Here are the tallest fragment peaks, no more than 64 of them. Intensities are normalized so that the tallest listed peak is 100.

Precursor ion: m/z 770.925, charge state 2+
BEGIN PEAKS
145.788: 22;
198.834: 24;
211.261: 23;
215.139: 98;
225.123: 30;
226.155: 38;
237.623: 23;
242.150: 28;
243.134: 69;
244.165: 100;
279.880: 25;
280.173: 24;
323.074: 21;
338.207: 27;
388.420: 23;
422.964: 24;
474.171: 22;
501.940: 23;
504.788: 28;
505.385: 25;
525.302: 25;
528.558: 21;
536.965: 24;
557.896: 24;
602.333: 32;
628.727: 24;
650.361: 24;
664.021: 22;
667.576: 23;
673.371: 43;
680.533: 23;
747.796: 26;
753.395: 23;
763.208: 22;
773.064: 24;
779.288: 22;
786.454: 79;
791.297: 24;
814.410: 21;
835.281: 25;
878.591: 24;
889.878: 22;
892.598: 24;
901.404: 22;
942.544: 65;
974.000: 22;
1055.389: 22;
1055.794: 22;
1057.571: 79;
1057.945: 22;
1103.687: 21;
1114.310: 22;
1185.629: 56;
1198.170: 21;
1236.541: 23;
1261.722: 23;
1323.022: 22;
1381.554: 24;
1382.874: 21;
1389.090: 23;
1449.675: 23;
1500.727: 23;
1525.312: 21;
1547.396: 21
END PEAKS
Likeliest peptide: ELIQDGVIAGGMIPK
Confidence: 99%
Lower-ranked matches: none
Mods: none
Chemical formula: C68H117N17O21S
Intensity explained: 39%
Bond coverage: 8 of 14
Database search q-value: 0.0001
Species: Chlamydomonas reinhardtii
Stretches of unproven order: E1-L2, G6-V7, G10-I13, P14-K15
Fragment assignments:
mz,ion
215.139,a2
225.123,b2-H2O
226.155,y2-H2O
242.150,internal-IAG
243.134,b2
244.165,y2
338.207,b3-H2O
602.333,y6
673.371,y7
786.454,y8
942.544,y10
1057.571,y11
1185.629,y12

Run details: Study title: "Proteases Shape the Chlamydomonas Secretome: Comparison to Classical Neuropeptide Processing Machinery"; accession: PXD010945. The sample was prepared from Chlamydomonas reinhardtii. Sample conditions: material: soluble secretome of mating gametes; extract: SDS-PAGE gel slice, tryptic digest. Digestion of the proteins employed trypsin. MS used: Orbitrap Fusion.